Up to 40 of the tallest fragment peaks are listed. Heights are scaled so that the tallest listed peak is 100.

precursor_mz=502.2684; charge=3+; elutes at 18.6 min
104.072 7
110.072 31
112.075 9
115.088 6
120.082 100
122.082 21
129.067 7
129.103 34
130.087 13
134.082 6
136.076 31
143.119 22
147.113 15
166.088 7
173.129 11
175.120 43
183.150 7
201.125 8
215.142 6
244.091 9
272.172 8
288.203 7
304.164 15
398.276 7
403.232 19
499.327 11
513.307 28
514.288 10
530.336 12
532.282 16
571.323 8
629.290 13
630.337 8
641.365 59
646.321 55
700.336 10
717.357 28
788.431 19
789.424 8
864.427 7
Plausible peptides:
1. K[Dimethyl]QIDQFANEVER (possible)
Fragment annotation: {"imm F": 120.08, "y1": 175.12, "y2": 304.16, "b3": 398.28, "y3": 403.23, "b4": 513.31, "y4": 532.28, "y5-NH3": 629.29, "b5": 641.37, "y5": 646.32, "y6-NH3": 700.34, "y6": 717.36, "b6": 788.43, "y7": 864.43}

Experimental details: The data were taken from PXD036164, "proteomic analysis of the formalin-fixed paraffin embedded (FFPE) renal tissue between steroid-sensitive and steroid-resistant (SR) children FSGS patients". Sample from Homo sapiens. The digest was prepared with trypsin. Which instrument and fragmentation? Q Exactive HF and HCD.